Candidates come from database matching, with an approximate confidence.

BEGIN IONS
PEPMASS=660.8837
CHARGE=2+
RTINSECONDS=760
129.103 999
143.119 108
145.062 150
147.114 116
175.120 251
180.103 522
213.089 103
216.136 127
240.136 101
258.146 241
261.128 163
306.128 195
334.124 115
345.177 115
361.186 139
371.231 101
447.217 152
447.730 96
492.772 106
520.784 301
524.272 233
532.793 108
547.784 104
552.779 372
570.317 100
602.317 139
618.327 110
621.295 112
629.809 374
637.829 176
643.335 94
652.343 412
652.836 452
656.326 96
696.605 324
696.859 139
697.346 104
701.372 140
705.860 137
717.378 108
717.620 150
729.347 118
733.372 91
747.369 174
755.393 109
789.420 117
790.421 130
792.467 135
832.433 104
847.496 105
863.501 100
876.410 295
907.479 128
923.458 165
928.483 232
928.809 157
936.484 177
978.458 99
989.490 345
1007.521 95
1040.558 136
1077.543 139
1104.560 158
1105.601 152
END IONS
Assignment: SKELAGKEALFK, high, 90%
Modified residues: none | Chemical formula: C60H101N15O18 | Intensity explained: 14% | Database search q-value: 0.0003 | From protein: Trigger factor (tig, A0A8S0Y1G2) | Location: 225-236 | Taxon: Acididesulfobacillus acetoxydans | Precursor neutral mass: 1319.753 Da
Explained peaks: y1+ +K at 147.11, y7+ at 792.47, y8+ +A at 863.50, b2+ +SK at 216.14, b3+ +E at 345.18, y1-H2O+ at 129.10
Probable co-eluting peptide: SGIIM(+15.99)PDTAKEKPQEGEVVAVGPGKM(+15.99)EKGER/5 at m/z 660.74, with b2+ at 145.06, y1+ at 175.12, b3+ at 258.15, y3+ at 361.19, b4+ at 371.23, y5+ at 618.33, y10+ at 1104.56

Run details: The sample under study is from Acididesulfobacillus acetoxydans. Conditions of this sample: strain: DSM 29876; material: cells; medium: anoxic basal medium with glycerol and yeast extract; time: mid-exponential phase; treatment: nitrate as electron acceptor (20 mM nitrate). Proteins were proteolysed with trypsin. Spectra were recorded on Orbitrap Exploris 480 using HCD fragmentation.